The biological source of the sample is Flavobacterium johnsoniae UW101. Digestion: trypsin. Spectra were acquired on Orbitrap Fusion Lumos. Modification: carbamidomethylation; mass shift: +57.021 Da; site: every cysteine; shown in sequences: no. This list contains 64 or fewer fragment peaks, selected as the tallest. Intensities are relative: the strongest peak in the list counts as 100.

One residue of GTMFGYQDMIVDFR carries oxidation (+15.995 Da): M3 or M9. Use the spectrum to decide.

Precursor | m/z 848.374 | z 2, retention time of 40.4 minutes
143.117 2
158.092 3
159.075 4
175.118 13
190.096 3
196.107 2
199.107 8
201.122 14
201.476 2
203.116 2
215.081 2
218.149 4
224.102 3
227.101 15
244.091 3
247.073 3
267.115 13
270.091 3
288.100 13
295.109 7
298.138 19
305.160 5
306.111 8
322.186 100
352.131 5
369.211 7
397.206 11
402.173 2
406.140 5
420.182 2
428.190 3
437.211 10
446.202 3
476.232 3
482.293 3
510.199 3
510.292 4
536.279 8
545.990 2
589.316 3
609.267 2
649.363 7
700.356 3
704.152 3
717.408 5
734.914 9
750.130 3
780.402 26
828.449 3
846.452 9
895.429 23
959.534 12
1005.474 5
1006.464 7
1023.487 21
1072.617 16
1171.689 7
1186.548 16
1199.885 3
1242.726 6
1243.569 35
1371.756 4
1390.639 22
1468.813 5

M3 fits y6 at 780.402, y7 at 895.429 and y10 at 1243.569; the alternative, M9, fails to. The modification lies on M3, hence GTM(+15.99)FGYQDMIVDFR.

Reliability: 0.99
Fragment assignments: 158.09 y1-NH3; 159.08 b2; 175.12 y1; 244.09 int(QD); 247.07 int(DM); 267.12 int(M(+15.99)F-CO); 288.10 b3-H2O; 295.11 int(M(+15.99)F); 305.16 y2-NH3; 306.11 b3; 322.19 y2; 352.13 int(M(+15.99)FG); 420.18 y3-NH3; 437.21 y3; 446.20 b5-CH4SO; 510.20 b5; 536.28 y4; 609.27 b6-CH4SO; 649.36 y5; 780.40 y6; 895.43 y7; 1005.47 y8-H2O; 1006.46 y8-NH3; 1023.49 y8; 1186.55 y9; 1243.57 y10; 1390.64 y11
Looks chimeric with: DIPEAVLIEKLEEAK, charge 2, m/z 848.97; its peaks: 218.15 y2; 476.23 y4; 589.32 y5; 717.41 y6; 846.45 y7; 959.53 y8; 1072.62 y9; 1171.69 y10; 1242.73 y11; 1371.76 y12; 1468.81 y13